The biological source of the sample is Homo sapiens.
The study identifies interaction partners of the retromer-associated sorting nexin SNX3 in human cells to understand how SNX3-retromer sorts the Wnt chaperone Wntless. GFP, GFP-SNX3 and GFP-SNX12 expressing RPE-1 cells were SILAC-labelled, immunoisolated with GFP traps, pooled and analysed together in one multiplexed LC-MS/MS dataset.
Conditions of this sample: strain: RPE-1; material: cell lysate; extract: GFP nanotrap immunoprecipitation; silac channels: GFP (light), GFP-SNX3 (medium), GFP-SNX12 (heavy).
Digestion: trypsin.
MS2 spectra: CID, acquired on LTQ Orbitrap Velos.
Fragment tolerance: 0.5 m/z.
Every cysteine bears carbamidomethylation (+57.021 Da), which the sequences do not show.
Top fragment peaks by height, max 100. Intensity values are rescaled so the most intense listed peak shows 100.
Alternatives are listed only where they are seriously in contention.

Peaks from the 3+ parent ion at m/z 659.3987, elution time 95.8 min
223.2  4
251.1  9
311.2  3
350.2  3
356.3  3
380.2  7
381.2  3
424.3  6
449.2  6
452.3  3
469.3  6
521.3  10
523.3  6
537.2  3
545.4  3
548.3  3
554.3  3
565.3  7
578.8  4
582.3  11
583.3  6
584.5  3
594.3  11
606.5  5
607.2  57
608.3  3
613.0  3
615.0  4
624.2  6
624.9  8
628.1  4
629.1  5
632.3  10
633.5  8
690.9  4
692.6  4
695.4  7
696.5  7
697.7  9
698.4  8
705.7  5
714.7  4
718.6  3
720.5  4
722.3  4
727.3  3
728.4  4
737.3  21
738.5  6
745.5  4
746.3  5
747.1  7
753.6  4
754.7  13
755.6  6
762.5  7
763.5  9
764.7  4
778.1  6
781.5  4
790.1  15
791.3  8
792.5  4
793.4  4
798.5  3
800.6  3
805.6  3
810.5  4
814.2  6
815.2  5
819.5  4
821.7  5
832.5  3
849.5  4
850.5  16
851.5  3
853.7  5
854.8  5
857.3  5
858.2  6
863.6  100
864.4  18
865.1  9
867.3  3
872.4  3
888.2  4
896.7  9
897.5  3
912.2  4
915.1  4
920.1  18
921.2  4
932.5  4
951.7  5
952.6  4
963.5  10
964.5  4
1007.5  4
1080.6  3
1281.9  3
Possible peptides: {"HLFAILGGSEGK[+4.0251]LTVVAQK[+4.0251]": 0.99}
PTMs: a SILAC label on K12 and a SILAC label on K19 | Chemical formula: C90H142[2H]8N24O25 | Theoretical neutral mass: 1975.1706 Da | Mass error: +1.9 ppm | Bond coverage: 10 of 18 | From protein: Stalled ribosome sensor GCN1 (GCN1, Q92616)
Peak annotations: a2 (223.2) | b2 (251.1) | y3 (350.2) | b4 (469.3) | b5 (582.3) | y6-NH3 or y13-H2O(2+) (632.3) | b6 (695.4) | y14(2+) (697.7) | y15(2+) (754.7) | y7 (762.5) | y16(2+) (790.1) | y17(2+) (863.6) | b9 (896.7) | y18(2+) (920.1) | y9 (951.7) | y10 (1080.6) | y13 (1281.9)